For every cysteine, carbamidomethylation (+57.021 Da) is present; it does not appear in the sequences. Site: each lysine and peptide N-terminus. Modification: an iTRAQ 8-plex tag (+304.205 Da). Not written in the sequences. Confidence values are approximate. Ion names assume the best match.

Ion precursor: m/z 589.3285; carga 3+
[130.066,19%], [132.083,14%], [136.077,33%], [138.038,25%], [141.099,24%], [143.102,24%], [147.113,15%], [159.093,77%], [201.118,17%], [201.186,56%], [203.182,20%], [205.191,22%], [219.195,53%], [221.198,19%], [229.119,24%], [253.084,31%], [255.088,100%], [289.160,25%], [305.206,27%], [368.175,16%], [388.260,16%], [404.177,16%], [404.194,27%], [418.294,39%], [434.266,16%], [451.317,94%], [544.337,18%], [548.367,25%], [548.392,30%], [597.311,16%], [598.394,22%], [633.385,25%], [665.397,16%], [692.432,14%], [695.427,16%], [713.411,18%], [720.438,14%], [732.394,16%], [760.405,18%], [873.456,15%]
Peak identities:
159.093: immonium W
418.294: b1
451.317: y1
544.337: b3-H2O
633.385: b4
713.411: y3
Putative IDs:
1. LGSASWFDFK, 99%
Modifications: only the fixed ones | Chemical formula: C70[13C]14H124N18[15N]2O21 | Calculated mass: 1764.9660 Da | Error: -1.3 ppm | Matched intensity: 24% | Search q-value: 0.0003

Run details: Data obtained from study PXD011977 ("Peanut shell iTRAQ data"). The sample is from Arachis hypogaea. The proteins were cleaved with trypsin. Note that the instrument was TripleTOF 5600.